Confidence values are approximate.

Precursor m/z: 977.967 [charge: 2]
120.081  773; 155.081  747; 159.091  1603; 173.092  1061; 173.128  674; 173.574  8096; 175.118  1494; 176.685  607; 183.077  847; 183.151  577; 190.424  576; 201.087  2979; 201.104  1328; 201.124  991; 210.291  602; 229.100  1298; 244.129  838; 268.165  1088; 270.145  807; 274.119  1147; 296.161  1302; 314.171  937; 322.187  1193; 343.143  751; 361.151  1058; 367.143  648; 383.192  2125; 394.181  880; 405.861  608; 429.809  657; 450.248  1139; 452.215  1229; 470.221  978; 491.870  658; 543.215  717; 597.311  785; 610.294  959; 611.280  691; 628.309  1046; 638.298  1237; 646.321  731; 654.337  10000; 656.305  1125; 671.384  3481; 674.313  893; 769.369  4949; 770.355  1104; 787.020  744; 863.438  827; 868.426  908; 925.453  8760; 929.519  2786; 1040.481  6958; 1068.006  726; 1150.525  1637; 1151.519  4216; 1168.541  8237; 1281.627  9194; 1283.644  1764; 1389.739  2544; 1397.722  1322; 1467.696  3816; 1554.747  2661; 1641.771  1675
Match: EALSSWLQDGVDGFQFR (0.99)
Formula: C88H127N23O28
Calculated mass: 1953.9221 Da
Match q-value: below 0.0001
Organism: Mus musculus
Precursor neutral mass: 1953.919 Da
Assigned peaks:
120.081  773 imm. F; 155.081  747 ?; 159.091  1603 imm. W; 173.092  1061 a2; 173.128  674 int(LS-CO); 173.574  8096 ?; 175.118  1494 y1; 176.685  607 ?; 183.077  847 b2-H2O; 183.151  577 ?; 190.424  576 ?; 201.087  2979 b2; 201.104  1328 ?; 201.124  991 int(LS); 210.291  602 ?; 229.100  1298 ?; 244.129  838 ?; 268.165  1088 ?; 270.145  807 ?; 274.119  1147 int(SW); 296.161  1302 b3-H2O; 314.171  937 b3; 322.187  1193 y2; 343.143  751 int(SSW-H2O); 361.151  1058 int(SSW); 367.143  648 ?; 383.192  2125 b4-H2O; 394.181  880 ?; 405.861  608 ?; 429.809  657 ?; 450.248  1139 y3; 452.215  1229 ?; 470.221  978 b5-H2O; 491.870  658 ?; 543.215  717 ?; 597.311  785 y4; 610.294  959 ?; 611.280  691 ?; 628.309  1046 ?; 638.298  1237 ?; 646.321  731 a6; 654.337  10000 y5; 656.305  1125 b6-H2O; 671.384  3481 ?; 674.313  893 b6; 769.369  4949 y6; 770.355  1104 ?; 787.020  744 ?; 863.438  827 ?; 868.426  908 y7; 925.453  8760 y8; 929.519  2786 ?; 1040.481  6958 y9; 1068.006  726 ?; 1150.525  1637 y10-H2O; 1151.519  4216 y10-NH3; 1168.541  8237 y10; 1281.627  9194 y11; 1283.644  1764 ?; 1389.739  2544 ?; 1397.722  1322 ?; 1467.696  3816 y12; 1554.747  2661 y13; 1641.771  1675 y14

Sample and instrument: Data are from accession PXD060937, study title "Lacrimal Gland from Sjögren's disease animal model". The sample was sourced from Mus musculus. Experimental condition: material: lacrimal gland; strain: NOR/LtJ (NOD-derived); health: Sjögren's disease model (dry eye); time: 38 weeks of age; extract: urea lysate, S-Trap tryptic digest. Proteins were proteolysed with trypsin. Instrument: Orbitrap Fusion ETD, HCD.